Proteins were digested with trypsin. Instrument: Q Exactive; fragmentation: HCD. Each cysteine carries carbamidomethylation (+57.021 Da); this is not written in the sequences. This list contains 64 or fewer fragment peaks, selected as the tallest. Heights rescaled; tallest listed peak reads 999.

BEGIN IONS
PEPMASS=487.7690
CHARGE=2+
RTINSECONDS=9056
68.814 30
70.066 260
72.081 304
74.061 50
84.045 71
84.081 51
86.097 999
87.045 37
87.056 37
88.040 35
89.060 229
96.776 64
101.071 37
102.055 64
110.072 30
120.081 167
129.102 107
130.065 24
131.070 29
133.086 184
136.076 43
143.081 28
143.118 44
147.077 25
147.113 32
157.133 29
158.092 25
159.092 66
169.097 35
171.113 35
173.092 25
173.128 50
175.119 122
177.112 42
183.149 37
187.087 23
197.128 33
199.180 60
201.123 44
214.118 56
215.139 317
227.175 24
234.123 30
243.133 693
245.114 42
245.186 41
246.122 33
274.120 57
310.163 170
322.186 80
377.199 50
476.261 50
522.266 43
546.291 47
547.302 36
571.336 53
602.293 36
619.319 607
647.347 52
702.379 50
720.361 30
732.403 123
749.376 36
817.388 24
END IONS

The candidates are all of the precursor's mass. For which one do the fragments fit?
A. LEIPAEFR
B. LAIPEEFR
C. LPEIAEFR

Option A. Matched ions (b and y): 7 for A, 2 for B and 3 for C.

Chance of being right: 0.99
Peak identities:
mz,ion
70.066,P immonium
84.045,E-H2O immonium
86.097,L/I immonium
102.055,E immonium
120.081,F immonium
158.092,y1-NH3
169.097,int. PA
175.119,y1
215.139,a2
243.133,b2
310.163,y5++
322.186,y2
522.266,y4
602.293,y5-NH3
619.319,y5
732.403,y6